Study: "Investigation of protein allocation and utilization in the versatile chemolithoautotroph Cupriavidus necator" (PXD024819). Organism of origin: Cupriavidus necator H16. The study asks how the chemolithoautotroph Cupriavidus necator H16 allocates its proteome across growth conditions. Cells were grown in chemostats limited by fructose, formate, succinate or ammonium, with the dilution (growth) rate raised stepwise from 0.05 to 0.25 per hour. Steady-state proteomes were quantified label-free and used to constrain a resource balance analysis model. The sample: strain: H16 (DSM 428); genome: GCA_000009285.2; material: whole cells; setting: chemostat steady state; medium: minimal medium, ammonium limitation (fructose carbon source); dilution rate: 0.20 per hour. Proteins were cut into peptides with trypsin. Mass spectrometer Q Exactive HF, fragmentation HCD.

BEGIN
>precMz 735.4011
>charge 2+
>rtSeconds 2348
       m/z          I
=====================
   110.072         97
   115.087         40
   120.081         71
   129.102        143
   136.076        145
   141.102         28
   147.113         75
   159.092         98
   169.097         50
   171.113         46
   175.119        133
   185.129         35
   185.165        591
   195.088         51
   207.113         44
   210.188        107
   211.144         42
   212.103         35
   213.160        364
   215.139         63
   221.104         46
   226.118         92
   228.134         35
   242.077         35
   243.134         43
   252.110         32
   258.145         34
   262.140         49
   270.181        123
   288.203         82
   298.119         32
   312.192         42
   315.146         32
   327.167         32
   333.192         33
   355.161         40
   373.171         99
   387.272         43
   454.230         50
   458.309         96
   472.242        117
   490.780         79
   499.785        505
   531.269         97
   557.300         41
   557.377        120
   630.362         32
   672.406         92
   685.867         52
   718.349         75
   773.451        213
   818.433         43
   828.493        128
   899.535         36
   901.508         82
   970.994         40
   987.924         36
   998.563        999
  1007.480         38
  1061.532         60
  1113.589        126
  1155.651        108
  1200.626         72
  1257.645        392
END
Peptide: VLGSDPQTDVAVIR, firm, 99%
Modifications: none
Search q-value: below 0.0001
Protein match: Probable periplasmic serine endoprotease DegP-like (H16_B0159, Q0K4W4)
Protein's organism: Cupriavidus necator
Neutral mass: 1468.788 Da
Residues whose order the peaks leave open: none
Matched peaks: 175.119 -> y1 | 288.203 -> y2 | 387.272 -> y3 | 458.309 -> y4 | 557.377 -> y5 | 672.406 -> y6 | 773.451 -> y7 | 901.508 -> y8 | 998.563 -> y9 | 499.785 -> y9^2 | 1113.589 -> y10 | 557.300 -> y10^2 | 1200.626 -> y11 | 1257.645 -> y12 | 685.867 -> y13^2 | 213.160 -> b2 | 270.181 -> b3 | 472.242 -> b5 | 490.780 -> y9-H2O^2 | 454.230 -> b5-H2O | 185.165 -> a2 | 171.113 -> internal LG | 226.118 -> internal PQ | 258.145 -> internal LGS | 327.167 -> internal PQT | 373.171 -> internal LGSD